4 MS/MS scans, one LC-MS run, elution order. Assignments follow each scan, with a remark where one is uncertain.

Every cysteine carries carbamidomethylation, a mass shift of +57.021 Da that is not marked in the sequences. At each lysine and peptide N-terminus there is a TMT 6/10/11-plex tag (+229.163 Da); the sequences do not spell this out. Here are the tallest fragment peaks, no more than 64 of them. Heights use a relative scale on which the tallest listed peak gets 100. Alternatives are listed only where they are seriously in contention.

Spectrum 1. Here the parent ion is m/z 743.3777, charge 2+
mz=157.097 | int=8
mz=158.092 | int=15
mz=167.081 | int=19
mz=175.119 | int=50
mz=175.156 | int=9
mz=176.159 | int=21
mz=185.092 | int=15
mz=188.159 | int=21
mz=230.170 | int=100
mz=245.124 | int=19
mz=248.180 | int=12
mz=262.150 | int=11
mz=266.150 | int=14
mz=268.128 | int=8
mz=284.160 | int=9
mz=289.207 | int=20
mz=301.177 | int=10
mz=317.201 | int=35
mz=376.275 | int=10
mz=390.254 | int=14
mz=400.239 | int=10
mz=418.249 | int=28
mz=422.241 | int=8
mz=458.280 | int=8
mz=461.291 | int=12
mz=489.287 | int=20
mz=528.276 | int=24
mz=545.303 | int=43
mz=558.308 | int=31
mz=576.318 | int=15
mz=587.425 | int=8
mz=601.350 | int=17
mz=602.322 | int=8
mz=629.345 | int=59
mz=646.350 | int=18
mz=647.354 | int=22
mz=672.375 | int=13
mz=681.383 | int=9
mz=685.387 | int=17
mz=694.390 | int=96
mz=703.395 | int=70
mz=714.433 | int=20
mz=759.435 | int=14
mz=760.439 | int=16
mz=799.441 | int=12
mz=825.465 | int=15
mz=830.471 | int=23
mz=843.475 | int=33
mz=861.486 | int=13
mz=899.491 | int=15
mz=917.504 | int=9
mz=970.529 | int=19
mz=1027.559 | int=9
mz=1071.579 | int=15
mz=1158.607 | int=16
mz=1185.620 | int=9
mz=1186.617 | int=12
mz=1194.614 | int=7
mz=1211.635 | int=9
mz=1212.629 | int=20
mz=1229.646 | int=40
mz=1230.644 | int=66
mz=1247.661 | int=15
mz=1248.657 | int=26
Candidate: STASAIT(ph)PSVSR - leaning; or STAS(ph)AITPSVSR - doubtful
These differ only in where the modification sits.
Explained peaks under the best match:
mz=157.097 | int=8 | assignment=int. PS-CO
mz=158.092 | int=15 | assignment=y1-NH3
mz=167.081 | int=19 | assignment=int. PS-H2O
mz=175.119 | int=50 | assignment=y1
mz=175.156 | int=9 | assignment=none
mz=176.159 | int=21 | assignment=none
mz=185.092 | int=15 | assignment=int. PS
mz=188.159 | int=21 | assignment=none
mz=230.170 | int=100 | assignment=tag ion
mz=245.124 | int=19 | assignment=y2-NH3
mz=248.180 | int=12 | assignment=none
mz=262.150 | int=11 | assignment=y2
mz=266.150 | int=14 | assignment=int. PSV-H2O
mz=268.128 | int=8 | assignment=none
mz=284.160 | int=9 | assignment=int. PSV
mz=289.207 | int=20 | assignment=a1
mz=301.177 | int=10 | assignment=none
mz=317.201 | int=35 | assignment=b1
mz=376.275 | int=10 | assignment=none
mz=390.254 | int=14 | assignment=a2
mz=400.239 | int=10 | assignment=b2-H2O
mz=418.249 | int=28 | assignment=b2
mz=422.241 | int=8 | assignment=none
mz=458.280 | int=8 | assignment=none
mz=461.291 | int=12 | assignment=a3
mz=489.287 | int=20 | assignment=b3
mz=528.276 | int=24 | assignment=y5-NH3
mz=545.303 | int=43 | assignment=y5
mz=558.308 | int=31 | assignment=b4-H2O
mz=576.318 | int=15 | assignment=b4
mz=587.425 | int=8 | assignment=none
mz=601.350 | int=17 | assignment=none
mz=602.322 | int=8 | assignment=none
mz=629.345 | int=59 | assignment=b5-H2O
mz=646.350 | int=18 | assignment=none
mz=647.354 | int=22 | assignment=b5
mz=672.375 | int=13 | assignment=none
mz=681.383 | int=9 | assignment=none
mz=685.387 | int=17 | assignment=none
mz=694.390 | int=96 | assignment=prec-H3PO4^2+
mz=703.395 | int=70 | assignment=none
mz=714.433 | int=20 | assignment=none
mz=759.435 | int=14 | assignment=none
mz=760.439 | int=16 | assignment=b6
mz=799.441 | int=12 | assignment=none
mz=825.465 | int=15 | assignment=none
mz=830.471 | int=23 | assignment=none
mz=843.475 | int=33 | assignment=b7-H3PO4
mz=861.486 | int=13 | assignment=none
mz=899.491 | int=15 | assignment=y9-H3PO4
mz=917.504 | int=9 | assignment=none
mz=970.529 | int=19 | assignment=y10-H3PO4
mz=1027.559 | int=9 | assignment=b9-H3PO4
mz=1071.579 | int=15 | assignment=y11-H3PO4
mz=1158.607 | int=16 | assignment=none
mz=1185.620 | int=9 | assignment=none
mz=1186.617 | int=12 | assignment=none
mz=1194.614 | int=7 | assignment=none
mz=1211.635 | int=9 | assignment=none
mz=1212.629 | int=20 | assignment=none
mz=1229.646 | int=40 | assignment=none
mz=1230.644 | int=66 | assignment=none
mz=1247.661 | int=15 | assignment=none
mz=1248.657 | int=26 | assignment=none

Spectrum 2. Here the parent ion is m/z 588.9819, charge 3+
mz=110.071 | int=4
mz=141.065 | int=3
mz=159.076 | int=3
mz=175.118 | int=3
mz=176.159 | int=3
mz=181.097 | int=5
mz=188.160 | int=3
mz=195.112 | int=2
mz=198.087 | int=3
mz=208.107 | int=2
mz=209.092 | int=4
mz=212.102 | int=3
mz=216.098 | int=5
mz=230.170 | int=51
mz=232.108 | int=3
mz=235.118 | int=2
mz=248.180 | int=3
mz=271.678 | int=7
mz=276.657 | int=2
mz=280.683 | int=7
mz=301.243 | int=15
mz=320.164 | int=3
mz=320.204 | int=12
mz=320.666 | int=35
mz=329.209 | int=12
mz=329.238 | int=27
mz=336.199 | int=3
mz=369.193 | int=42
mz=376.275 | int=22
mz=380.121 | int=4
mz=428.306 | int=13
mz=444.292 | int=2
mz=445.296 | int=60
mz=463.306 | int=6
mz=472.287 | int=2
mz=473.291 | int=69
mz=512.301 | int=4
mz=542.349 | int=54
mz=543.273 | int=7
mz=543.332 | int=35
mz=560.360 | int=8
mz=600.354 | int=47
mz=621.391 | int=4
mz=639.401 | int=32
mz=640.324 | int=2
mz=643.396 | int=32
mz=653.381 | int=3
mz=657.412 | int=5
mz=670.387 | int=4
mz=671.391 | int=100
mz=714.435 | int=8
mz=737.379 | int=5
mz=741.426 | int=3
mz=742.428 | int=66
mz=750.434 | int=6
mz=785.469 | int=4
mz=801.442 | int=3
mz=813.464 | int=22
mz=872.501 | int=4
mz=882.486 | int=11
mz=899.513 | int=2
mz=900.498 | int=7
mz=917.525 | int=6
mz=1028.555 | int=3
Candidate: VVN(deam)GAAASQPPS(ph)K - fairly confident
Modifications: deamidation on N3 and phosphorylation on S12; Bond coverage: 12 of 12; Order not shown by the fragments: none
Explained peaks:
mz=110.071 | int=4 | assignment=none
mz=141.065 | int=3 | assignment=int. AS-H2O
mz=159.076 | int=3 | assignment=int. AS
mz=175.118 | int=3 | assignment=none
mz=176.159 | int=3 | assignment=none
mz=181.097 | int=5 | assignment=none
mz=188.160 | int=3 | assignment=none
mz=195.112 | int=2 | assignment=int. PP
mz=198.087 | int=3 | assignment=int. SQ-H2O
mz=208.107 | int=2 | assignment=none
mz=209.092 | int=4 | assignment=none
mz=212.102 | int=3 | assignment=none
mz=216.098 | int=5 | assignment=int. SQ
mz=230.170 | int=51 | assignment=tag ion
mz=232.108 | int=3 | assignment=none
mz=235.118 | int=2 | assignment=none
mz=248.180 | int=3 | assignment=none
mz=271.678 | int=7 | assignment=y3-H3PO4^2+
mz=276.657 | int=2 | assignment=none
mz=280.683 | int=7 | assignment=none
mz=301.243 | int=15 | assignment=a1
mz=320.164 | int=3 | assignment=none
mz=320.204 | int=12 | assignment=y4-H3PO4^2+
mz=320.666 | int=35 | assignment=y3^2+
mz=329.209 | int=12 | assignment=none
mz=329.238 | int=27 | assignment=b1
mz=336.199 | int=3 | assignment=none
mz=369.193 | int=42 | assignment=y4^2+
mz=376.275 | int=22 | assignment=y1
mz=380.121 | int=4 | assignment=none
mz=428.306 | int=13 | assignment=b2
mz=444.292 | int=2 | assignment=none
mz=445.296 | int=60 | assignment=y2-H3PO4
mz=463.306 | int=6 | assignment=none
mz=472.287 | int=2 | assignment=none
mz=473.291 | int=69 | assignment=none
mz=512.301 | int=4 | assignment=none
mz=542.349 | int=54 | assignment=y3-H3PO4
mz=543.273 | int=7 | assignment=y2
mz=543.332 | int=35 | assignment=b3
mz=560.360 | int=8 | assignment=none
mz=600.354 | int=47 | assignment=b4
mz=621.391 | int=4 | assignment=none
mz=639.401 | int=32 | assignment=y4-H3PO4
mz=640.324 | int=2 | assignment=y3
mz=643.396 | int=32 | assignment=a5
mz=653.381 | int=3 | assignment=b5-H2O
mz=657.412 | int=5 | assignment=none
mz=670.387 | int=4 | assignment=none
mz=671.391 | int=100 | assignment=b5
mz=714.435 | int=8 | assignment=a6
mz=737.379 | int=5 | assignment=y4
mz=741.426 | int=3 | assignment=none
mz=742.428 | int=66 | assignment=b6
mz=750.434 | int=6 | assignment=none
mz=785.469 | int=4 | assignment=a7
mz=801.442 | int=3 | assignment=none
mz=813.464 | int=22 | assignment=b7
mz=872.501 | int=4 | assignment=a8
mz=882.486 | int=11 | assignment=b8-H2O
mz=899.513 | int=2 | assignment=none
mz=900.498 | int=7 | assignment=b8
mz=917.525 | int=6 | assignment=none
mz=1028.555 | int=3 | assignment=b9

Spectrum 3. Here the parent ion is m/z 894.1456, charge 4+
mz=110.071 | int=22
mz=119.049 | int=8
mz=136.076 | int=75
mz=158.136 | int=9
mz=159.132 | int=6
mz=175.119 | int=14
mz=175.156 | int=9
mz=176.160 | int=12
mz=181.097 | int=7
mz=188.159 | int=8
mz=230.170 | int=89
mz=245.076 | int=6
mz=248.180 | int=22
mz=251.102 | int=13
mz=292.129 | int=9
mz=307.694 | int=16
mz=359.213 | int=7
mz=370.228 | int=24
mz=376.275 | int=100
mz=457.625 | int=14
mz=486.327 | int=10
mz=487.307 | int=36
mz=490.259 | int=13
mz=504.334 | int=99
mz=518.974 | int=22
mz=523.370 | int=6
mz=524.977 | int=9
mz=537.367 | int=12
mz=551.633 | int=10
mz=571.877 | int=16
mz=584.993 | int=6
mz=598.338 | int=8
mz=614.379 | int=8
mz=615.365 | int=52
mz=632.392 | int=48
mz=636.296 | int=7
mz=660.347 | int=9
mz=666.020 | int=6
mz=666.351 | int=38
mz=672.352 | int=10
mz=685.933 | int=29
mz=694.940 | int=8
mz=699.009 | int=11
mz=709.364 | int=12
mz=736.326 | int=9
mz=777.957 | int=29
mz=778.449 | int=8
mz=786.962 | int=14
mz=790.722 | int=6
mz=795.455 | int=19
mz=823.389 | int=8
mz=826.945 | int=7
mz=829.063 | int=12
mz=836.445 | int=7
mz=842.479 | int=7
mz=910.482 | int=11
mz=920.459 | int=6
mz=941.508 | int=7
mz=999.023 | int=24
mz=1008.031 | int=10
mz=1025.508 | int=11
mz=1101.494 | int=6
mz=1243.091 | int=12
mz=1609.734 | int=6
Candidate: EKKS(ph)LDS(ph)DES(ph)EDEEDDYQQK - confident
Modifications: phosphorylation on S4, phosphorylation on S7 and phosphorylation on S10; Bond coverage: 8 of 19; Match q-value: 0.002; Order not shown by the fragments: S4-E14
Explained peaks:
mz=110.071 | int=22 | assignment=none
mz=119.049 | int=8 | assignment=none
mz=136.076 | int=75 | assignment=Y immonium
mz=158.136 | int=9 | assignment=none
mz=159.132 | int=6 | assignment=none
mz=175.119 | int=14 | assignment=none
mz=175.156 | int=9 | assignment=none
mz=176.160 | int=12 | assignment=none
mz=181.097 | int=7 | assignment=none
mz=188.159 | int=8 | assignment=none
mz=230.170 | int=89 | assignment=tag ion
mz=245.076 | int=6 | assignment=int. DE
mz=248.180 | int=22 | assignment=none
mz=251.102 | int=13 | assignment=none
mz=292.129 | int=9 | assignment=int. YQ
mz=307.694 | int=16 | assignment=none
mz=359.213 | int=7 | assignment=b1
mz=370.228 | int=24 | assignment=none
mz=376.275 | int=100 | assignment=y1
mz=457.625 | int=14 | assignment=none
mz=486.327 | int=10 | assignment=y2-H2O
mz=487.307 | int=36 | assignment=y2-NH3
mz=490.259 | int=13 | assignment=none
mz=504.334 | int=99 | assignment=y2
mz=518.974 | int=22 | assignment=none
mz=523.370 | int=6 | assignment=none
mz=524.977 | int=9 | assignment=none
mz=537.367 | int=12 | assignment=b3^2+
mz=551.633 | int=10 | assignment=none
mz=571.877 | int=16 | assignment=b4-H3PO4^2+
mz=584.993 | int=6 | assignment=none
mz=598.338 | int=8 | assignment=none
mz=614.379 | int=8 | assignment=y3-H2O
mz=615.365 | int=52 | assignment=y3-NH3
mz=632.392 | int=48 | assignment=y3
mz=636.296 | int=7 | assignment=none
mz=660.347 | int=9 | assignment=none
mz=666.020 | int=6 | assignment=none
mz=666.351 | int=38 | assignment=none
mz=672.352 | int=10 | assignment=none
mz=685.933 | int=29 | assignment=b6-H3PO4^2+
mz=694.940 | int=8 | assignment=none
mz=699.009 | int=11 | assignment=none
mz=709.364 | int=12 | assignment=none
mz=736.326 | int=9 | assignment=none
mz=777.957 | int=29 | assignment=none
mz=778.449 | int=8 | assignment=none
mz=786.962 | int=14 | assignment=none
mz=790.722 | int=6 | assignment=none
mz=795.455 | int=19 | assignment=y4
mz=823.389 | int=8 | assignment=none
mz=826.945 | int=7 | assignment=b8-H3PO4^2+
mz=829.063 | int=12 | assignment=none
mz=836.445 | int=7 | assignment=none
mz=842.479 | int=7 | assignment=none
mz=910.482 | int=11 | assignment=y5
mz=920.459 | int=6 | assignment=none
mz=941.508 | int=7 | assignment=none
mz=999.023 | int=24 | assignment=none
mz=1008.031 | int=10 | assignment=none
mz=1025.508 | int=11 | assignment=y6
mz=1101.494 | int=6 | assignment=none
mz=1243.091 | int=12 | assignment=none
mz=1609.734 | int=6 | assignment=none

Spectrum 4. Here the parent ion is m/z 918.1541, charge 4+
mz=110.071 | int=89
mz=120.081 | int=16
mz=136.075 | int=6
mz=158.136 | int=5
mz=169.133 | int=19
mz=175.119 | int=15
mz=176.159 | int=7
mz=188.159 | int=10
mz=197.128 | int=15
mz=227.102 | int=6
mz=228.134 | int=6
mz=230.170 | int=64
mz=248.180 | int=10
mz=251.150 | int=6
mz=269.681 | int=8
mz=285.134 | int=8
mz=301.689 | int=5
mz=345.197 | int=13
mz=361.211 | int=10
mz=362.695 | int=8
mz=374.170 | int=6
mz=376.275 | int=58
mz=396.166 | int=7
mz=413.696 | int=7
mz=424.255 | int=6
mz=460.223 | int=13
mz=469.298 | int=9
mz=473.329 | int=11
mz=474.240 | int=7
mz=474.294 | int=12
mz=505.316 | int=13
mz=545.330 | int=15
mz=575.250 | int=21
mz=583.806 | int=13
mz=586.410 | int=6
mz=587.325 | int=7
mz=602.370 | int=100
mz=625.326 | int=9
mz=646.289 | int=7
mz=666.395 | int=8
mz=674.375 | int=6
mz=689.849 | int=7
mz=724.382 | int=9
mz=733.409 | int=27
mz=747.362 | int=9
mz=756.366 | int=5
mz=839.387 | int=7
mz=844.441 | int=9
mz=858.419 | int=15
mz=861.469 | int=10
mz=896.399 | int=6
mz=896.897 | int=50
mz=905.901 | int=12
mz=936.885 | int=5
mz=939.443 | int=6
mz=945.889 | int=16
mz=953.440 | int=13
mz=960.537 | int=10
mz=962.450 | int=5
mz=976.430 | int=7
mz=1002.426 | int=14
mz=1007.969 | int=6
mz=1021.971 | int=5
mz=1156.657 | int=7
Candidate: DDDACKT(ph)EDS(ph)DDIHFEPVVQMPEK picked at isotope +2 - fairly confident
Modifications: phosphorylation on T7 and phosphorylation on S10; Bond coverage: 11 of 23; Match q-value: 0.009; Order not shown by the fragments: C5-E16, P17-V18
Explained peaks:
mz=110.071 | int=89 | assignment=H immonium
mz=120.081 | int=16 | assignment=F immonium
mz=136.075 | int=6 | assignment=none
mz=158.136 | int=5 | assignment=none
mz=169.133 | int=19 | assignment=int. PV-CO
mz=175.119 | int=15 | assignment=none
mz=176.159 | int=7 | assignment=none
mz=188.159 | int=10 | assignment=none
mz=197.128 | int=15 | assignment=int. PV
mz=227.102 | int=6 | assignment=int. EP
mz=228.134 | int=6 | assignment=int. VQ
mz=230.170 | int=64 | assignment=tag ion
mz=248.180 | int=10 | assignment=none
mz=251.150 | int=6 | assignment=int. IH
mz=269.681 | int=8 | assignment=none
mz=285.134 | int=8 | assignment=int. HF
mz=301.689 | int=5 | assignment=y3^2+
mz=345.197 | int=13 | assignment=b1
mz=361.211 | int=10 | assignment=none
mz=362.695 | int=8 | assignment=none
mz=374.170 | int=6 | assignment=int. FEP
mz=376.275 | int=58 | assignment=y1
mz=396.166 | int=7 | assignment=none
mz=413.696 | int=7 | assignment=none
mz=424.255 | int=6 | assignment=int. PVVQ
mz=460.223 | int=13 | assignment=b2
mz=469.298 | int=9 | assignment=none
mz=473.329 | int=11 | assignment=none
mz=474.240 | int=7 | assignment=none
mz=474.294 | int=12 | assignment=none
mz=505.316 | int=13 | assignment=y2
mz=545.330 | int=15 | assignment=none
mz=575.250 | int=21 | assignment=b3
mz=583.806 | int=13 | assignment=none
mz=586.410 | int=6 | assignment=none
mz=587.325 | int=7 | assignment=none
mz=602.370 | int=100 | assignment=y3
mz=625.326 | int=9 | assignment=none
mz=646.289 | int=7 | assignment=b4
mz=666.395 | int=8 | assignment=none
mz=674.375 | int=6 | assignment=none
mz=689.849 | int=7 | assignment=none
mz=724.382 | int=9 | assignment=none
mz=733.409 | int=27 | assignment=y4
mz=747.362 | int=9 | assignment=none
mz=756.366 | int=5 | assignment=none
mz=839.387 | int=7 | assignment=none
mz=844.441 | int=9 | assignment=y5-NH3
mz=858.419 | int=15 | assignment=none
mz=861.469 | int=10 | assignment=y5
mz=896.399 | int=6 | assignment=none
mz=896.897 | int=50 | assignment=none
mz=905.901 | int=12 | assignment=none
mz=936.885 | int=5 | assignment=none
mz=939.443 | int=6 | assignment=none
mz=945.889 | int=16 | assignment=none
mz=953.440 | int=13 | assignment=none
mz=960.537 | int=10 | assignment=y6
mz=962.450 | int=5 | assignment=none
mz=976.430 | int=7 | assignment=none
mz=1002.426 | int=14 | assignment=none
mz=1007.969 | int=6 | assignment=none
mz=1021.971 | int=5 | assignment=none
mz=1156.657 | int=7 | assignment=y8

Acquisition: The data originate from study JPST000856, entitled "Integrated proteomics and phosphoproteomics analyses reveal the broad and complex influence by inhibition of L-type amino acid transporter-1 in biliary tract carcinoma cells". Organism of origin: Homo sapiens. Recorded for this sample: strain: KKU-213; material: biliary tract cancer cells; extract: IMAC phosphopeptide enrichment. The proteins underwent trypsin digestion. Spectra were acquired on Q Exactive.